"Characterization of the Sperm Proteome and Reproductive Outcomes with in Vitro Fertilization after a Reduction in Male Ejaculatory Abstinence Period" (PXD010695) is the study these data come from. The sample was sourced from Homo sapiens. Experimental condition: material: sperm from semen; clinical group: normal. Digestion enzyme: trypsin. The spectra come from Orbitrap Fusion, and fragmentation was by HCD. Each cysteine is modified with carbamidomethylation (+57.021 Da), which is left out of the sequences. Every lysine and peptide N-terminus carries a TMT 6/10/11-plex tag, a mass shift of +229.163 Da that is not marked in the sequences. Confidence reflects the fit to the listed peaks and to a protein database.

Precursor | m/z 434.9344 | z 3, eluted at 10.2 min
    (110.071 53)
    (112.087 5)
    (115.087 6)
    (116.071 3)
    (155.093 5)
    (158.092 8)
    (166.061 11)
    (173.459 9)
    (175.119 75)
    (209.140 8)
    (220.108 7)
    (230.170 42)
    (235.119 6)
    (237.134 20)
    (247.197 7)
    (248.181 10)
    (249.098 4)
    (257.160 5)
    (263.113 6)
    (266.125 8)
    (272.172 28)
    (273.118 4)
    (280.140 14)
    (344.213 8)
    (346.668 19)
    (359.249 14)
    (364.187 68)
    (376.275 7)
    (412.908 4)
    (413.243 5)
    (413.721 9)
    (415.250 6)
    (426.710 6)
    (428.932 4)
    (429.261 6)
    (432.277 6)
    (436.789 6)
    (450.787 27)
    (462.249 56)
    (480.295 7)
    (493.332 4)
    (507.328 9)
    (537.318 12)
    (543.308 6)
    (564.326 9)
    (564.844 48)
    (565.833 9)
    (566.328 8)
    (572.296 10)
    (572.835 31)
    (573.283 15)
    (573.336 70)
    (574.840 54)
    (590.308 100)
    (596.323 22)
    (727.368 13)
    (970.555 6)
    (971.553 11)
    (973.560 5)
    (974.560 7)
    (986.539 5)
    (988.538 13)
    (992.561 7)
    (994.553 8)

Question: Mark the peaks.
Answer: 175.119 = y(1) +R; 480.295 = y(6)^2; 344.213 = b(1) +N; 415.250 = b(2) +A; 543.308 = b(3) +Q; 450.787 = b(4)^2 +K; 507.328 = b(5)^2 +I; 564.844 = b(6)^2 +D; 158.092 = y(1)-NH3; 273.118 = y(2)-NH3; 428.932 = precursor-H2O^3; 429.261 = precursor-NH3^3; 112.087 = imm(R-NH3); 230.170 = cleaved tag

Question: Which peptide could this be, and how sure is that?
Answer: NAQKIDR (99%)

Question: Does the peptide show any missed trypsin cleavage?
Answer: Missed cleavages: 1; C-terminal to K4.

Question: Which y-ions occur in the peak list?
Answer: y1 and y6.